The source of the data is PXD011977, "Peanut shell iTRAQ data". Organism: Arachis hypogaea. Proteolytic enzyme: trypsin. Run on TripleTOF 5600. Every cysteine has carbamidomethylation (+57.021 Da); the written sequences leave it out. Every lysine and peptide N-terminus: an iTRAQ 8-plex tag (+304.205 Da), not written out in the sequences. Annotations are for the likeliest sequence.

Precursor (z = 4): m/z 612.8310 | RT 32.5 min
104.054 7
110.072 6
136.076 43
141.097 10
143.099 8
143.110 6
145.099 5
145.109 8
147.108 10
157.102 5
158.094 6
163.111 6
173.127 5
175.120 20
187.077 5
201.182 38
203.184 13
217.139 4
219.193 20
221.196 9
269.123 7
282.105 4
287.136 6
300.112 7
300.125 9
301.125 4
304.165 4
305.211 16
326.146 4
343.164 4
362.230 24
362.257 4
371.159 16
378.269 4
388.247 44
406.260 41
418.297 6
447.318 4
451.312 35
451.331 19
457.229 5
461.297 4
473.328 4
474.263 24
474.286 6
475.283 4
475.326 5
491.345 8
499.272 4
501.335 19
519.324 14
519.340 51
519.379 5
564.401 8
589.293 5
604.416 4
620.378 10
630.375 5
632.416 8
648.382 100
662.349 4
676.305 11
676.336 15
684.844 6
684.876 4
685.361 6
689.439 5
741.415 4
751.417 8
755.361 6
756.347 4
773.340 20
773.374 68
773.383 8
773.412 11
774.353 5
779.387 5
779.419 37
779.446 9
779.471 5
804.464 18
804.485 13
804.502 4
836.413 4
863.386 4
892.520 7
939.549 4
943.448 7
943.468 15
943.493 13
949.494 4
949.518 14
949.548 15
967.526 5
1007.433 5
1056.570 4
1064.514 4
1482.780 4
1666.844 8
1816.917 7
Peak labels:
451.312	y(1) +K
564.401	y(2) +L
684.844	y(9) 2+
1816.917	y(13)
406.260	b(1) +T
519.340	b(2) +L
632.416	b(3) +I
689.439	b(4) +G
804.485	b(5) +D
967.526	b(6) +Y
1666.844	b(12)
676.336	y(9)-NH3 2+
501.335	b(2)-H2O
949.518	b(6)-H2O
378.269	a(1)
491.345	a(2)
104.054	imm(M)
136.076	imm(Y)
305.211	cleaved tag
Proposed peptide: TLIGDYLGERDEMSLK (high, 99%)
PTMs: only the fixed ones
Calculated monoisotopic mass: 2447.3191 Da
Backbone bonds with an ion: 10 of 15
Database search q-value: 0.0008
Measured neutral mass: 2447.295 Da
Stretches of unproven order: G8-E12, M13-S14